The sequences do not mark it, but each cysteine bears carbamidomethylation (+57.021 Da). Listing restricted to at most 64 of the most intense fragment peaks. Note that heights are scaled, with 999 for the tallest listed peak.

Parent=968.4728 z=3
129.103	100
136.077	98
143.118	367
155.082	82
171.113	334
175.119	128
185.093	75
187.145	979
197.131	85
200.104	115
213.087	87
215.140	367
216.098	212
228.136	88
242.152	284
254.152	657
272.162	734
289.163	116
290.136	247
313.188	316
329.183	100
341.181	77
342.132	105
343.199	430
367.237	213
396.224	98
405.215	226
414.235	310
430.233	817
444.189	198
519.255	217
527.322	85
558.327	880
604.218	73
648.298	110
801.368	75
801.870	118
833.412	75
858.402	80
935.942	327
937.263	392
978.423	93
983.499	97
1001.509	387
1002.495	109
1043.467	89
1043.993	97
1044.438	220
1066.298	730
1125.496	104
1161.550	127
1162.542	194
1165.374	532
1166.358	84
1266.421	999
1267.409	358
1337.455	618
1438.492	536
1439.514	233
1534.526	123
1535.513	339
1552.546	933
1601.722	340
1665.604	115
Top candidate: TLQALQYIQENPDEVCPAGW(+31.99)KPGEK
Chance of being right: 85%
Also possible: another sequence or form (15%)
Mods: dioxidation on W20
Monoisotopic mass: 2902.3807 Da
Precursor error: +5.5 ppm
Share of listed intensity explained: 37%
Bonds covered: 12 of 24
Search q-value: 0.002
From protein: 2-Cys peroxiredoxin BAS1, chloroplastic (BAS1, Q96291)
Protein positions: 226-250
Species: Arabidopsis thaliana
Neutral mass: 2902.397 Da
Marked peaks: 187.145 -> a2, 558.327 -> y5, 430.233 -> y4, 343.199 -> b3, 1001.509 -> y9, 215.140 -> b2, 1601.722 -> y14, 313.188 -> internal-LQA, 414.235 -> b4, 405.215 -> internal-LQY, 444.189 -> internal-PAGW(+31.99), 1161.550 -> y10, 801.870 -> y14++ iso1, 342.132 -> internal-PDE, 129.103 -> y1-H2O, 396.224 -> b4-H2O, 136.077 -> imm Y, 983.499 -> y9-H2O, 978.423 -> y17-NH3++, 1043.467 -> y18++, 527.322 -> b5, 197.131 -> b2-H2O, 858.402 -> y15++, 801.368 -> y14++, 833.412 -> y7

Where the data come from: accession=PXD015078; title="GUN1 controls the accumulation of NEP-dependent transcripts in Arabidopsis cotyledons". Derived from Arabidopsis thaliana. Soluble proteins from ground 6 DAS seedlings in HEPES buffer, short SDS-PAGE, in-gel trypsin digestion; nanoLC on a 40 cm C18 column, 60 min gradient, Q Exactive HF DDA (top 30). Digest: trypsin.